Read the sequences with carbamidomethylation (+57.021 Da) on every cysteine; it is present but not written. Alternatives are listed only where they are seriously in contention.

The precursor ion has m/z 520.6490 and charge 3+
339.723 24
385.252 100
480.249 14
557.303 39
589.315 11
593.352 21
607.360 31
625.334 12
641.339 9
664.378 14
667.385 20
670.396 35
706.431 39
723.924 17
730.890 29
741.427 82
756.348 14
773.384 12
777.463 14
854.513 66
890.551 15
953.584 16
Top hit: ILKDHVIALGDPLR, 99%
Modified residues: none; Theoretical neutral mass: 1558.9195 Da
Labelled peaks:
- 385.25: y3
- 557.30: y5
- 607.36: b5
- 667.39: y12(2+)
- 670.40: y6
- 706.43: b6
- 723.92: y13(2+)
- 741.43: y7
- 854.51: y8
- 890.55: b8
- 953.58: y9

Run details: Sampled organism(s): Arabidopsis thaliana. The sample: material: rosette leaf, StrepTactin affinity eluate. Proteolysis: trypsin. Instrument: Q Exactive.